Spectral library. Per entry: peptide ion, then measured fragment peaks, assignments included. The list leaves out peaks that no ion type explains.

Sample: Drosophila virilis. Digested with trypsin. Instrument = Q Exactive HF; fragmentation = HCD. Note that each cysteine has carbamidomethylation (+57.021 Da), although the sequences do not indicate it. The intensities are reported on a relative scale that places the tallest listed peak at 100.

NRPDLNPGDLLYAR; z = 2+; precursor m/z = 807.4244
136.076 11 immonium Y
175.119 37 y1
229.129 7 y2-NH3
246.157 4 y2
254.124 62 b2-NH3
271.152 45 b2
409.223 8 y3
483.232 72 b4
490.231 7 b9++
546.776 6 b10++
596.318 7 b5
635.388 100 y5
672.355 7 y12++
710.363 22 b6
741.892 5 y13-NH3++
798.406 7 prec-H2O++
798.912 97 prec-NH3++
904.485 36 y8
979.455 89 b9
1018.531 18 y9
1092.545 8 b10
1131.610 63 y10
1205.626 10 b11
1343.703 80 y12
1439.734 10 b13
Probability correct: 99%

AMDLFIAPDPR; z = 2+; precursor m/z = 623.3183
86.097 10 immonium L/I
120.081 12 immonium F
175.091 12 a2
175.120 5 y1
201.124 4 internal DL-CO
203.085 7 b2
229.119 1 internal DL
233.166 2 internal LF-CO
247.075 4 internal MD
254.161 1 y2-H2O
255.145 2 y2-NH3
261.162 2 internal LF
272.172 100 y2
318.112 31 b3
376.187 4 internal DLF
403.203 4 a4
431.193 2 b4
484.251 5 y4
555.290 12 y5
578.265 2 b5
668.372 16 y6
815.439 14 y7
1043.558 5 y9
Probability correct: 99%

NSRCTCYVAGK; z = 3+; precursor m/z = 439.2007
129.102 44 y1-H2O
130.087 14 y1-NH3
133.043 32 immonium C(cam)
136.076 77 immonium Y
147.114 14 y1
186.124 7 y2-H2O
204.135 73 y2
275.171 100 y3
374.240 43 y4
537.306 37 y5
601.272 26 y10++
Probability correct: 99%